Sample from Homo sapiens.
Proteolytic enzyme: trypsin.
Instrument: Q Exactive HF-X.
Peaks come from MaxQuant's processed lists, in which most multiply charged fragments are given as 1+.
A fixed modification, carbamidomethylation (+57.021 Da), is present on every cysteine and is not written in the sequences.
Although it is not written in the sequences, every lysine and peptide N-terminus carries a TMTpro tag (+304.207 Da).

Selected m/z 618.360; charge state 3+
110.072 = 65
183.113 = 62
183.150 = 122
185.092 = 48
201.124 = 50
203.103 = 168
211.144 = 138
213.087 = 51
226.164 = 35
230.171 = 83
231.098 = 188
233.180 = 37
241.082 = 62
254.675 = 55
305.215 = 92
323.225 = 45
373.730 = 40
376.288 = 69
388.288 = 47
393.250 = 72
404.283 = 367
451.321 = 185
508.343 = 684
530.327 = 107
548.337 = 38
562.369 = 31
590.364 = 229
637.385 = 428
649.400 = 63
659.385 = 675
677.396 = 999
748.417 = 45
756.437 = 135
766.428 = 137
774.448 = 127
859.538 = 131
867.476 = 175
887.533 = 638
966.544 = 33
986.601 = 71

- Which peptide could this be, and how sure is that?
  1. VWSPLVTEEGK: high

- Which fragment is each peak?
  int VT-H2O: 183.113
int PL-CO: 183.150
int SP: 185.092
int VT: 201.124
int TE-CO: 203.103
int PL: 211.144
int TE-H2O: 213.087
y1++: 226.164
int TE: 231.098
y2++: 254.675
whole tag: 305.215
a1+: 376.288
b1+: 404.283
y1+: 451.321
y2+: 508.343
a2+: 562.369
b2+: 590.364
y3+: 637.385
a3+: 649.400
b3-H2O+: 659.385
b3+: 677.396
y4-H2O+: 748.417
b4-H2O+: 756.437
y4+: 766.428
b4+: 774.448
a5+: 859.538
y5+: 867.476
b5+: 887.533
y6+: 966.544
b6+: 986.601

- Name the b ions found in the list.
  b1, b2, b3, b4, b5 and b6.

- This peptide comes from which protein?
  PDZ and LIM domain protein 1 (PDLIM1, O00151), residues 88 to 98.

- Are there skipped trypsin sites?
  No, none.

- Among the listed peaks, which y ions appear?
  y1, y2, y3, y4, y5 and y6.